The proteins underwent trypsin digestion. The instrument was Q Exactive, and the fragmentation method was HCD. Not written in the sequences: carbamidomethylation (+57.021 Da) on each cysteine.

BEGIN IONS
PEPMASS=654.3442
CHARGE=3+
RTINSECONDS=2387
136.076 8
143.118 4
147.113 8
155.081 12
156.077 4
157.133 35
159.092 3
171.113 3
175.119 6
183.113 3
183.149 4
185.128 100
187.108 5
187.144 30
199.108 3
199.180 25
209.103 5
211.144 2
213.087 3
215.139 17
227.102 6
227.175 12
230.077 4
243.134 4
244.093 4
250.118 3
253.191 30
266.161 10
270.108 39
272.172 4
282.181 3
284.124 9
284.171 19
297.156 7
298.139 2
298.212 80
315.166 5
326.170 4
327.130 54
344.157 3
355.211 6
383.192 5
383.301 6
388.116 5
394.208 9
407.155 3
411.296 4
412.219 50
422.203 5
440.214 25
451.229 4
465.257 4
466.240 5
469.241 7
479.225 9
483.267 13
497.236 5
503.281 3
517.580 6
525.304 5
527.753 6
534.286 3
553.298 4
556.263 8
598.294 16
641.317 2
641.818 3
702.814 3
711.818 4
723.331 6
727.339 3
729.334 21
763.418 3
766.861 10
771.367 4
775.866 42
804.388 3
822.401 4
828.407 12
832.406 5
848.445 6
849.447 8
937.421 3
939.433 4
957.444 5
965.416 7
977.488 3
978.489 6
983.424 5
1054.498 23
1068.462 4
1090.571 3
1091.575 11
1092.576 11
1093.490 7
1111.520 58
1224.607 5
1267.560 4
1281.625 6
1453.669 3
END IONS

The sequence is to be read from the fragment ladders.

For the precursor at m/z 654.3442 in charge state 3+, the neutral mass is 1960.011 Da.

y series, read from the C-terminus, starting from water plus a proton (19.018):
y1 147.113: +128.095 = K
y2 284.171: +137.058 = H
y3 355.211: +71.040 = A
y4 483.267: +128.056 = Q
y5 598.294: +115.027 = D
y6 729.334: +131.040 = M
y7 828.407: +99.073 = V
y8 957.444: +129.037 = E
y9 1054.498: +97.054 = P
y10 1111.520: +57.022 = G
y11 1224.607: +113.087 = L/I
y12 1281.625: +57.018 = G
y14 1453.669: +172.044 = a gap, perhaps D + G
Interval from the last y ion to the full peptide (MH+): 507.35 = residues not identified by this step

Reading from the N-terminal end, the b series starts at a proton (1.007):
b2 185.128: +184.121 = a gap, perhaps A + L/I
b3 298.212: +113.084 = L/I
b4 411.296: +113.084 = L/I

b 411.296 plus y 1453.669 differs from the neutral mass plus two protons by 97.06 = P

Combined: (184.121 Da)LLP(172.044 Da)GLGPEVMDQAHK. These steps give only the mass of each gap. Each L may be isoleucine.

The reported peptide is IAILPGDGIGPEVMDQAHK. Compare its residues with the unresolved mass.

IA weighs 184.121, for the gap of 184.121.
GD weighs 172.048, for the gap of 172.044.
Its calculated mass is 1960.009 Da, and the precursor gives 1960.011.

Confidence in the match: confident, 99%
Assigned peaks:
mz,ion
143.118,int GI-CO
147.113,y_1
155.081,int PG
157.133,a_2
171.113,int GI
183.149,int LP-CO
185.128,b_2
199.108,int PE-CO
199.180,int IL-CO
209.103,int AH
211.144,int LP
227.102,int PE
227.175,int IL
230.077,int GDG
244.093,int DQ
266.161,y_2-H2O
270.108,int PGD
284.124,int GPE
284.171,y_2
298.212,b_3
326.170,int PEV
327.130,int PGDG
355.211,y_3
383.192,int LPGD
383.301,a_4
411.296,b_4
440.214,int PGDGI
465.257,y_4-H2O
466.240,y_4-NH3
479.225,y_8++
483.267,y_4
497.236,int PGDGIG
527.753,y_9++
556.263,y_10++
598.294,y_5
641.317,y_12++
641.818,y_12++ iso1
727.339,y_14++
729.334,y_6
766.861,y_15-H2O++
775.866,y_15++
828.407,y_7
832.406,y_16++
939.433,y_8-H2O
957.444,y_8
1054.498,y_9
1111.520,y_10
1224.607,y_11
1281.625,y_12
1453.669,y_14